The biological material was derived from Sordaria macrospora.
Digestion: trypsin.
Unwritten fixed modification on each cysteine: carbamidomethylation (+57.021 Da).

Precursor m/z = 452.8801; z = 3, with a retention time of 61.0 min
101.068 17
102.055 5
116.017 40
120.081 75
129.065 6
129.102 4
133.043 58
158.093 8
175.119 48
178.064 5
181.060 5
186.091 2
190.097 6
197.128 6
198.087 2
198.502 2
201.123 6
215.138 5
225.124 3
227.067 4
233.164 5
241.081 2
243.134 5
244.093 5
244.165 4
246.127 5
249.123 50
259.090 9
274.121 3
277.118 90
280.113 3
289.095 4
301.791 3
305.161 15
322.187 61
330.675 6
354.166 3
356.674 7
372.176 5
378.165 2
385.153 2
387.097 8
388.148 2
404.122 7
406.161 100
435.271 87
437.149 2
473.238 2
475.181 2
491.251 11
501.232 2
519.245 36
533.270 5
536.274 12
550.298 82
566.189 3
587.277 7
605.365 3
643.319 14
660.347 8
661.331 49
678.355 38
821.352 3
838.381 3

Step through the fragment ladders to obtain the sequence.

Precursor: m/z 452.8801; charge: 3+; neutral mass: 1355.618 Da.

y ions in order from the C-terminus, measured from water plus a proton (19.018):
y1 175.119: +156.101 = R
y2 322.187: +147.068 = F
y3 435.271: +113.084 = L/I
y4 550.298: +115.027 = D
y5 678.355: +128.057 = Q
y6 838.381: +160.026 = C(+57.02)
MH+ minus the last y ion: 518.24 = a stretch of undetermined residues

b ions read from the N-terminal end; the starting point is a proton (1.007):
b2 277.118: +276.111 = perhaps E + F (order unknown)
b3 406.161: +129.043 = E
b4 519.245: +113.084 = L/I

Sequence with mass gaps: <276.111>ELCQDLFR. Read L as L or I.

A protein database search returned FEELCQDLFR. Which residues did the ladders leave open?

FE weighs 276.111, for the gap of 276.111.
Total: 1355.618 Da calculated, 1355.618 Da from the precursor.

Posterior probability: 99%
Peaks accounted for:
| m/z | ion |
|---|---|
| 102.055 | E immonium |
| 120.081 | F immonium |
| 133.043 | C(cam) immonium |
| 158.093 | y1-NH3 |
| 175.119 | y1 |
| 215.138 | internal EL-CO |
| 225.124 | internal EL-H2O |
| 241.081 | internal EE-H2O |
| 243.134 | internal EL |
| 244.093 | internal QD |
| 246.127 | internal LC-CO |
| 249.123 | a2 |
| 259.090 | internal EE |
| 274.121 | internal LC |
| 277.118 | b2 |
| 289.095 | internal CQ |
| 305.161 | y2-NH3 |
| 322.187 | y2 |
| 330.675 | y5-H2O²⁺ |
| 354.166 | internal EEL-H2O |
| 372.176 | internal EEL |
| 378.165 | a3 |
| 388.148 | b3-H2O |
| 404.122 | internal CQD |
| 406.161 | b3 |
| 435.271 | y3 |
| 491.251 | a4 |
| 501.232 | b4-H2O |
| 519.245 | b4 |
| 533.270 | y4-NH3 |
| 550.298 | y4 |
| 660.347 | y5-H2O |
| 661.331 | y5-NH3 |
| 678.355 | y5 |
| 838.381 | y6 |